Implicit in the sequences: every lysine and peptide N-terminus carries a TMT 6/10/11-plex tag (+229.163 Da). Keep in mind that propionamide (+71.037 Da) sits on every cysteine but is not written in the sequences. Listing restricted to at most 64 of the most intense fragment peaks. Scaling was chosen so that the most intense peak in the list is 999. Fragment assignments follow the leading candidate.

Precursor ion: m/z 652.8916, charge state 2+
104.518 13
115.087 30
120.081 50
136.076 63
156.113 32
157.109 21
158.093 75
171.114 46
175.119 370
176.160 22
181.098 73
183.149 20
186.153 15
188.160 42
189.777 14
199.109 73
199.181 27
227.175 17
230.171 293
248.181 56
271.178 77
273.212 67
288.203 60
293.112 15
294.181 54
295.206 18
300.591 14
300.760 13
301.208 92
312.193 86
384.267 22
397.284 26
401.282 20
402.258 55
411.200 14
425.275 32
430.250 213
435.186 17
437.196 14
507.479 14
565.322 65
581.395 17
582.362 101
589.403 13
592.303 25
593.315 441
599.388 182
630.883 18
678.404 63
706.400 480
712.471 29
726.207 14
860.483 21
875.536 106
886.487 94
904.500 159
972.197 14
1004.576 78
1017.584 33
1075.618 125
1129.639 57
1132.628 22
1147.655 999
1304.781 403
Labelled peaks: imm. Y 136.076; y1-H2O 157.109; y1-NH3 158.093; int PT-CO 171.114; y1 175.119; int PT-H2O 181.098; int PT 199.109; int II-CO 199.181; int II 227.175; whole tag 230.171; y2-NH3 271.178; a1 273.212; y2 288.203; int EY 293.112; int IPT-H2O 294.181; b1 301.208; int IPT 312.193; a2 402.258; int IPTI 425.275; b2 430.250; a3 565.322; y5-NH3 582.362; b3 593.315; y5 599.388; a4 678.404; b4 706.400; y6 712.471; y7 875.536; b6-H2O 886.487; b6 904.500; y8 1004.576; b7 1017.584; prec 1304.781
Shortlist:
1) AEYIPTIIR, probability 99%
Mods: only the fixed ones | Formula: C58[13C]4H102N13[15N]O16 | Calculated mass: 1303.7703 Da | Matched intensity: 69% | Cleavages seen: 7 of 8 | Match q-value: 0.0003 | Species: Mus musculus | Order not fixed by the main ion series: P5-T6

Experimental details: The sample was prepared from Mus musculus. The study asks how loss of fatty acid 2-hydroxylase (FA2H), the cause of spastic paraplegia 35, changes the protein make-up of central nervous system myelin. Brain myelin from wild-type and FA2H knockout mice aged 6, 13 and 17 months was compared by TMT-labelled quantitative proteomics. The sample: material: brain myelin; mixed conditions: wild type and FA2H knockout at 6, 13 and 17 months. Protein cleavage by trypsin. Recorded on LTQ Orbitrap Velos. Fragment peaks have been charge-reduced to 1+ wherever their charge could be determined.